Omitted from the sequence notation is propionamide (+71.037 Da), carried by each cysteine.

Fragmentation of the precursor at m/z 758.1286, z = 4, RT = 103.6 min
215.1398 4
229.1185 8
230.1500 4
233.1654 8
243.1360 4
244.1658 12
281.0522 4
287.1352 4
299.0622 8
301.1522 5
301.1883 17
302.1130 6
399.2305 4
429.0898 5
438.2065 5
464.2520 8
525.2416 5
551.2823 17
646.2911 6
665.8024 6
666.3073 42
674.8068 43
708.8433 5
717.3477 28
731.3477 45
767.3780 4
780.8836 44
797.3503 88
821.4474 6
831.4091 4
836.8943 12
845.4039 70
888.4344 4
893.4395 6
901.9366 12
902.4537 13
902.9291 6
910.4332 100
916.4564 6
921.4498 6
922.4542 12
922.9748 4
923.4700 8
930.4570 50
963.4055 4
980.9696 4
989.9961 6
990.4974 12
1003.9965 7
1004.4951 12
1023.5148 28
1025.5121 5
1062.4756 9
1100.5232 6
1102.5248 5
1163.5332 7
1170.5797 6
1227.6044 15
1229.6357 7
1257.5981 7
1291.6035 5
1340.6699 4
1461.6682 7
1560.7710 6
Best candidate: NSVHSWDHVTQGLVELGFILMDSYGPK
Confidence: 99%
Modifications: none; Monoisotopic mass: 3028.4753 Da; Precursor error: +3.3 ppm; Explained intensity: 80%; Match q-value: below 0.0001; From protein: Fanconi anemia group I protein (FANCI, Q9NVI1); Protein positions: 370-396; Species: Homo sapiens; Measured neutral mass: 3028.485 Da; Order taken from the database: N1-V3, W6-H8, P26-K27
Assigned peaks:
244.17,y2
301.19,y3
464.25,y4
551.28,y5
666.31,y6
797.35,y7
910.43,y8
1023.51,y9
1170.58,y10
1227.60,y11
1340.67,y12
301.15,b3
438.21,b4
525.24,b5
963.41,b8
1062.48,b9
1163.53,b10
1291.60,b11
646.29,b11(2+)
674.81,b12(2+)
1461.67,b13
731.35,b13(2+)
1560.77,b14
780.88,b14(2+)
845.40,b15(2+)
901.94,b16(2+)
930.46,b17(2+)
1004.00,b18(2+)
1025.51,y19-17(2+)
665.80,b12-18(2+)
836.89,b15-17(2+)
893.44,b16-17(2+)
921.45,b17-18(2+)
215.14,int EL-28
229.12,int VE
243.14,int EL
287.14,int TQG
302.11,int WD
1004.50,b18(2+) iso1

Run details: The analysed material came from Homo sapiens. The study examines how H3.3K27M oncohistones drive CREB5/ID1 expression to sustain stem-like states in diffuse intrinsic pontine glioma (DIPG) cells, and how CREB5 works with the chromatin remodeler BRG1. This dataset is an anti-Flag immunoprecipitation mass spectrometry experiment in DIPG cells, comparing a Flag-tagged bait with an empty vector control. The enzyme used for digestion was trypsin. MS instrument: Q Exactive HF | fragmentation: HCD.